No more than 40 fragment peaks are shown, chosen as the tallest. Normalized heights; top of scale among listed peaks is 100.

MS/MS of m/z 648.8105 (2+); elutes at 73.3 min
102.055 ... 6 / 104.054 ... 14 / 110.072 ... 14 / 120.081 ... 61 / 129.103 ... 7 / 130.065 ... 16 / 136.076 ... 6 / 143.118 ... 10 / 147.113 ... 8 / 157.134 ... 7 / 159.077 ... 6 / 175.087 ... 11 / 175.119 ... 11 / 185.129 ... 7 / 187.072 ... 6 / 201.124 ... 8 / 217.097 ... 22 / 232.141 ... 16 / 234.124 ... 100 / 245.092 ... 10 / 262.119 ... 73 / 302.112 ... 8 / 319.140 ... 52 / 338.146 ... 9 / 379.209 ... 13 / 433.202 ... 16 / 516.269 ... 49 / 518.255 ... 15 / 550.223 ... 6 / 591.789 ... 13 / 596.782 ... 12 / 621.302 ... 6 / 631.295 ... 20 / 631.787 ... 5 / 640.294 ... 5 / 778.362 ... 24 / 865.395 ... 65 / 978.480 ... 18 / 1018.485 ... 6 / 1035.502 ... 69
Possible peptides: {"NFGLSFDHFGR": "99%"}
Precursor error: +1.3 ppm | Matched intensity: 80% | Source protein: Methionine--tRNA ligase (metG, A1B3P3) | Taxon: Paracoccus denitrificans | Stretches of unproven order: none
Ion assignments: imm. H (110.072), imm. F (120.081), y1 (175.119), internal LS (201.124), y2 (232.141), a2 (234.124), b2-NH3 (245.092), b2 (262.119), b3-NH3 (302.112), b3 (319.140), y3 (379.209), y7²⁺ (433.202), y4 (516.269), y9²⁺ (518.255), y10²⁺ (591.789), y5 (631.295), precursor-NH3²⁺ (640.294), y6 (778.362), y7 (865.395), y8 (978.480), y9-NH3 (1018.485), y9 (1035.502)

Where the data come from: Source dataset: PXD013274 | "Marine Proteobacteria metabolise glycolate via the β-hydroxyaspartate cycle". Species: Paracoccus denitrificans PD1222. Protein digestion was performed with trypsin. Source instrument: Q Exactive.